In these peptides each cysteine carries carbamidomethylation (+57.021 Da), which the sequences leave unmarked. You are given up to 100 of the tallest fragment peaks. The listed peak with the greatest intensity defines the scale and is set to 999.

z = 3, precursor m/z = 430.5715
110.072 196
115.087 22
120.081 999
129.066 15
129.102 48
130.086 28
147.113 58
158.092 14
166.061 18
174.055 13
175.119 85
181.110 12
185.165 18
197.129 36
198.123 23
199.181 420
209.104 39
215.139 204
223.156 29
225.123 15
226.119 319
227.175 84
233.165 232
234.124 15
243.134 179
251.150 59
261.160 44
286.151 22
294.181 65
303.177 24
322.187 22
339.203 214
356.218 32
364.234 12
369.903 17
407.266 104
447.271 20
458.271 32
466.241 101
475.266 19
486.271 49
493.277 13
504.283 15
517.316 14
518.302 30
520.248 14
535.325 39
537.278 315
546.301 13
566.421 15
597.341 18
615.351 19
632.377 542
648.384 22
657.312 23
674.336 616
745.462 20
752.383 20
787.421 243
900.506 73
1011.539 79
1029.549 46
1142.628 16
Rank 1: FLEILHAYQR [99%]
Formula: C61H92N16O15 | Calculated mass: 1288.6928 Da | Explained intensity: 69% | Cleavages seen: 9 of 9 | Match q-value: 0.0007 | Order taken from the database: none
Assignments: 110.072 (H immonium), 120.081 (F immonium), 158.092 (y1-NH3+), 175.119 (y1+), 181.110 (int. HA-CO), 199.181 (int. IL-CO), 209.104 (int. HA), 215.139 (int. LE-CO), 223.156 (int. LH-CO), 225.123 (int. LE-H2O), 227.175 (int. IL), 233.165 (a2+), 243.134 (int. LE), 251.150 (int. LH), 261.160 (b2+), 286.151 (y2-NH3+), 303.177 (y2+), 322.187 (int. LHA), 356.218 (int. LEI), 364.234 (int. ILH), 466.241 (y3+), 493.277 (int. EILH), 520.248 (y4-NH3+), 537.278 (y4+), 657.312 (y5-NH3+), 674.336 (y5+), 787.421 (y6+), 900.506 (y7+), 1011.539 (y8-H2O+), 1029.549 (y8+), 1142.628 (y9+)

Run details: The study's record names Spodoptera frugiperda and Trichoplusia ni. The sample: strain: Sf21; material: cells; extract: tryptic peptides, high pH reversed-phase prefractionated; method: MaxQuant Andromeda peak list, HCD FTMS. Digestion protease: trypsin. Multiply charged fragments may be listed at their singly charged m/z, since the data were charge-deconvoluted.